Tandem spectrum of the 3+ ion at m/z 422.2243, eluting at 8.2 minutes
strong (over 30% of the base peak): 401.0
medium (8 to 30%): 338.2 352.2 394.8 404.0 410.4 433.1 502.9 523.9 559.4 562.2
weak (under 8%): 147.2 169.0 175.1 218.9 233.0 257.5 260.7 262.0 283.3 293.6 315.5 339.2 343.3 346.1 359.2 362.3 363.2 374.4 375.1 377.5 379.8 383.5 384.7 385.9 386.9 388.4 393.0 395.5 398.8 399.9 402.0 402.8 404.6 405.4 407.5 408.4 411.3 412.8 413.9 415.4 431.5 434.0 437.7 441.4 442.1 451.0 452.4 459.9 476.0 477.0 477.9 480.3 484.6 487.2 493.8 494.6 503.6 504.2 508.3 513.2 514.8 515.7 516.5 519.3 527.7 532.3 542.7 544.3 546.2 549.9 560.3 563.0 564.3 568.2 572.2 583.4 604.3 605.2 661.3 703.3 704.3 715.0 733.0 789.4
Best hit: M[+15.9949]LSKQVESAQK
Chance of being right: 0.95
Other possibilities: none
Mods: oxidation on M1 | Formula: C52H93N15O19S | Monoisotopic mass: 1263.6493 Da | Source protein: Protein translocase subunit SecA (secA, A0A2T5IMH3) | Species: Trichococcus patagoniensis | Observed mass: 1263.651 Da
Fragment assignments: 346.1 (y3) | 433.1 (y4) | 562.2 (y5) | 661.3 (y6) | 502.9 (y9++) | 559.4 (y10++) | 604.3 (b5) | 703.3 (b6) | 352.2 (b6++) | 233.0 (a2) | 434.0 (y4 M+1) | 563.0 (y5 M+1) | 605.2 (b5 M+1)

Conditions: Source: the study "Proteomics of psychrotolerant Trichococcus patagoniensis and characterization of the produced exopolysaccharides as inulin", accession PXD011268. The biological material was derived from Trichococcus patagoniensis. Sample conditions: strain: DSM 18806T; material: cells; treatment: growth at 0 °C; extract: French press lysate, in-gel tryptic digest; fraction: gel slice a. The peptides result from digestion with trypsin. The peptide ions were fragmented by CID; the mass spectrometer was LTQ Orbitrap. The fragment scans are low resolution (about ±0.5 m/z).